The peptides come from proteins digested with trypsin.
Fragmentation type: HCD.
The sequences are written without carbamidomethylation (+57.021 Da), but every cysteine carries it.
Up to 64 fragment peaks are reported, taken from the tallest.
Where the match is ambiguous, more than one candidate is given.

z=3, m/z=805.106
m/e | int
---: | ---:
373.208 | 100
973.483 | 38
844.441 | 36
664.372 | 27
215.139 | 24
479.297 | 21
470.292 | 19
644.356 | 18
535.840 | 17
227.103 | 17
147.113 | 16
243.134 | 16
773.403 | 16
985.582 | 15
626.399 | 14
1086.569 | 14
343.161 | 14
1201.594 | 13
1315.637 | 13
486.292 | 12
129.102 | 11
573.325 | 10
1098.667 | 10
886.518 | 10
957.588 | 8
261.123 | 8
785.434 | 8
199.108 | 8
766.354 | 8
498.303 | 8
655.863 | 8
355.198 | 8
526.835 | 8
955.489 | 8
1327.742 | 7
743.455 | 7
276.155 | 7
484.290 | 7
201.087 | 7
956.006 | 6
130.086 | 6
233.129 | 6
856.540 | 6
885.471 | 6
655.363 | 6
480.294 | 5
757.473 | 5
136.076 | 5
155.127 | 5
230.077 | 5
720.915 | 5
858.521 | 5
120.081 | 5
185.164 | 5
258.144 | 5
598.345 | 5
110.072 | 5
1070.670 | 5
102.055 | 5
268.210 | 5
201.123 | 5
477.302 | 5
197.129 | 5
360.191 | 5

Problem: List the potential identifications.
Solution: {"ELVRKPYVLNDLEAEASLPEK": 0.99}

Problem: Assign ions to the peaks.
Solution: 147.113 = y1, 276.155 = y2, 373.208 = y3, 486.292 = y4, 573.325 = y5, 644.356 = y6, 773.403 = y7, 844.441 = y8, 973.483 = y9, 1086.569 = y10, 1201.594 = y11, 1315.637 = y12, 243.134 = b2, 498.303 = b4, 626.399 = b5, 886.518 = b7, 985.582 = b8, 1098.667 = b9, 1327.742 = b11, 664.372 = b11(2+), 720.915 = b12(2+), 785.434 = b13(2+), 885.471 = b15(2+), 129.102 = y1-18, 130.086 = y1-17, 258.144 = y2-18, 355.198 = y3-18, 480.294 = b4-18, 484.290 = b8-18(2+), 598.345 = b10-17(2+), 655.363 = b11-18(2+), 655.863 = b11-17(2+), 102.055 = a1, 215.139 = a2, 858.521 = a7, 957.588 = a8, 1070.670 = a9, 199.108 = internal-PE-28, 201.087 = internal-EA, 201.123 = internal-SL, 227.103 = internal-PE, 230.077 = internal-ND, 233.129 = internal-PY-28, 261.123 = internal-PY, 343.161 = internal-LND, 360.191 = internal-PYV, 136.076 = immonium Y

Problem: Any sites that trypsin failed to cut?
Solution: 1, C-terminal to R4.

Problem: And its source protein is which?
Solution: Nucleolar protein 16 (NOP16, Q9Y3C1), residues 86 to 106.

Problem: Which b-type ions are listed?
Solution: b2, b4, b5, b7, b8, b9, b11, b12, b13 and b15.

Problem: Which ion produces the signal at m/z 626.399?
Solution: m/z 626.399 = b5; the first 5 residues (ELVRK), charge 1+.